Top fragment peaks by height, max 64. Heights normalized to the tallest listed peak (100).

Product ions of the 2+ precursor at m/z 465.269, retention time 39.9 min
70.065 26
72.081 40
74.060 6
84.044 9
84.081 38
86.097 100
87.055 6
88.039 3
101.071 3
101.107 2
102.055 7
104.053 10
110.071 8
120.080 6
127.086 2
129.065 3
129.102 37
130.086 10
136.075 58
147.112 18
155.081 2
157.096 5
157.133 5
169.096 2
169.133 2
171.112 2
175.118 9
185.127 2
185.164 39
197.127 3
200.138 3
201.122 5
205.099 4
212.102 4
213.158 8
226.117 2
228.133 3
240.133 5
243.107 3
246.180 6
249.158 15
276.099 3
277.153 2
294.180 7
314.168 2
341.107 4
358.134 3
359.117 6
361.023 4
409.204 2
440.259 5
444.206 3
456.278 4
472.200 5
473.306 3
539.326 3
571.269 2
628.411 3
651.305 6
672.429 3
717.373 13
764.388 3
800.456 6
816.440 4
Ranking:
1) LVEDNLVK - 0.99
Calculated monoisotopic mass: 928.5229 Da; Source protein: Catenin alpha-1 (ctnna1, A0A671TZE5); Species: Sparus aurata
Assignments: 147.112 [y1], 246.180 [y2], 473.306 [y4], 717.373 [y6], 816.440 [y7], 213.158 [b2], 571.269 [b5], 129.102 [y1-H2O], 130.086 [y1-NH3], 456.278 [y4-NH3], 185.164 [a2], 200.138 [int. NL-CO], 228.133 [int. NL], 341.107 [int. EDN-H2O], 359.117 [int. EDN], 472.200 [int. EDNL], 72.081 [immonium V], 84.044 [immonium E-H2O], 84.081 [immonium K-NH3], 86.097 [immonium L/I], 87.055 [immonium N], 88.039 [immonium D], 101.107 [immonium K], 102.055 [immonium E]

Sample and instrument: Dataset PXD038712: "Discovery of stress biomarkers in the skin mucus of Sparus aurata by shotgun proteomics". The sample material stems from Sparus aurata. Sample details: material: skin mucus; treatment: hypoxia. The proteins had been digested by trypsin. The experiment used Q Exactive as its mass spectrometer.